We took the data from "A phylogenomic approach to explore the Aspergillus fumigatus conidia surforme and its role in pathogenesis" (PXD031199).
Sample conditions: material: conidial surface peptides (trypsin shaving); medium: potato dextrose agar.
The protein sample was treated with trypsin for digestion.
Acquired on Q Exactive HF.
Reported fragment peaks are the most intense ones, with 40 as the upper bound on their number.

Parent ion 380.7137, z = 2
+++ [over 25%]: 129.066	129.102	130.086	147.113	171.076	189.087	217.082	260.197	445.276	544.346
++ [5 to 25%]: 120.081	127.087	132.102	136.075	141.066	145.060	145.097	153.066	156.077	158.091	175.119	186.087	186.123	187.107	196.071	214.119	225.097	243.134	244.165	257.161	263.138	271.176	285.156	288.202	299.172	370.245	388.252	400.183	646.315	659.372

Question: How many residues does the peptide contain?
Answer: Residues: 8.

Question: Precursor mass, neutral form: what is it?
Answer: 759.413 Da, from (m/z − 1.00728) × 2.

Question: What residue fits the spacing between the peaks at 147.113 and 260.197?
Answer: With a residue mass of 113.084, leucine or isoleucine (L/I) matches the gap of 113.084.

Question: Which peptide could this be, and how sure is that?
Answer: TDVGGALK
Est. probability: 99%

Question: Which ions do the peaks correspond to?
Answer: 129.102 = y1-18 | 130.086 = y1-17 | 147.113 = y1 | 186.087 = int. GGA | 189.087 = a2 | 214.119 = int. VGG | 217.082 = b2 | 260.197 = y2 | 285.156 = int. VGGA | 299.172 = int. GGAL | 370.245 = y4-18 | 388.252 = y4 | 445.276 = y5 | 544.346 = y6 | 659.372 = y7

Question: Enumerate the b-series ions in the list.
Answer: b2.

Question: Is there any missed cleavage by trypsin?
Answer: No site was missed.